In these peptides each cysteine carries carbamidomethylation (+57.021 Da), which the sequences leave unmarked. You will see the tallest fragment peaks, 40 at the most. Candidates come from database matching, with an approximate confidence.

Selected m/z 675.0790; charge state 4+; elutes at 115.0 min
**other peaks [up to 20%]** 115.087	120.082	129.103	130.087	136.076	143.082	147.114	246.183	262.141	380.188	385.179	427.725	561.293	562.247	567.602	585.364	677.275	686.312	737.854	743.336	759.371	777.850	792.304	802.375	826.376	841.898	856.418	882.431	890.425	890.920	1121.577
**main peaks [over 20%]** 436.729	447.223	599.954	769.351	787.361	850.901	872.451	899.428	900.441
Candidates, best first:
#1 LGERDDTIPPEYRHLLDDN[Deamidated]GQDK	98%
Modifications: deamidation on N19; Theoretical neutral mass: 2696.2678 Da; Share of listed intensity explained: 83%; Cleavages seen: 12 of 22; Species: Homo sapiens; Observed mass: 2696.287 Da; Stretches of unproven order: L1-D6, Y12-L16, G20-Q21
Peak identities: y15 3+ 599.95, b7 787.36, b8 900.44, y15 2+ 899.43, y14 2+ 850.90, b7-H2O 769.35, y4 447.22, a8 872.45, y14 3+ 567.60, b6 686.31, y1 147.11, y1-H2O 129.10, y5 562.25, y1-NH3 130.09, y2 262.14, y6 677.28, y15-NH3 2+ 890.92, y12 2+ 737.85, immonium Y 136.08, y15-H2O 2+ 890.43, y7 792.30, b7-H2O 2+ 385.18, a7 759.37, y13 2+ 802.38, b8-H2O 882.43, y14-H2O 2+ 841.90

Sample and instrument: Taxon: Homo sapiens. Recorded for this sample: method: Q Exactive, LC-MS/MS. Peptides were generated by digestion with trypsin. For these spectra the fragmentation method was HCD.